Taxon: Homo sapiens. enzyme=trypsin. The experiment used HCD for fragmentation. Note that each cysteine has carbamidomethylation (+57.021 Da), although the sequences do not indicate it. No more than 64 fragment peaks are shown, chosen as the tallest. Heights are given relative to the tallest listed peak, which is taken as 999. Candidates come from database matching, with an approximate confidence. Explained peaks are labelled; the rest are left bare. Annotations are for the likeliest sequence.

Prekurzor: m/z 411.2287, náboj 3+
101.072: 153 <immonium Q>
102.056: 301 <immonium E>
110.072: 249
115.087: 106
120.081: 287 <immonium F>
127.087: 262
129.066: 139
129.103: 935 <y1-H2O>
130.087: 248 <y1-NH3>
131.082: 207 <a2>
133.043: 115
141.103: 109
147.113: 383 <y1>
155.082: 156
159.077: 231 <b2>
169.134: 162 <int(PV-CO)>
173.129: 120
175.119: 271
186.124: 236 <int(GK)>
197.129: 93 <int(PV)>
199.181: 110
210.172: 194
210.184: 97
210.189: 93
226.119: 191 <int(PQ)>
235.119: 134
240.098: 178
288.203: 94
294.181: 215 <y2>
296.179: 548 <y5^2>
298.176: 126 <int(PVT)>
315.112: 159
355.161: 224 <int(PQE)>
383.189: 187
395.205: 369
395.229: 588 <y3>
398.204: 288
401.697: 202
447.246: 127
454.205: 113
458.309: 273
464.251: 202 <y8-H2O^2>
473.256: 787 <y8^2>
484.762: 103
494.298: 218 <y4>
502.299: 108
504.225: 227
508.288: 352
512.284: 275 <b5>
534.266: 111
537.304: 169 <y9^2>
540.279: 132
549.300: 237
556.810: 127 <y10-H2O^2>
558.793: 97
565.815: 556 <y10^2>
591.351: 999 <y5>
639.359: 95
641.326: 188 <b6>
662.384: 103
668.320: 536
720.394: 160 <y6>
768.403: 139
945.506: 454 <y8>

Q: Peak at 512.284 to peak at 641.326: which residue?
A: Between the peaks lies a gap of 129.042, matching glutamate (E), for which the residue mass is 129.043.

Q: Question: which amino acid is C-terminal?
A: Lysine, written K.

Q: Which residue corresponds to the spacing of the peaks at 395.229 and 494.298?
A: The interval measures 99.069 and matches valine (V), residue mass 99.068.

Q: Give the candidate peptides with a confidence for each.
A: {"TGKPQEPVTFK": "99%"}

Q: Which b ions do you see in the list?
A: b2, b5 and b6.

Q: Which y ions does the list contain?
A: y1, y2, y3, y4, y5, y6, y8, y9 and y10.

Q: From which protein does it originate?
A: Zinc finger protein 215 (ZNF215, Q9UL58), residues 157 to 167.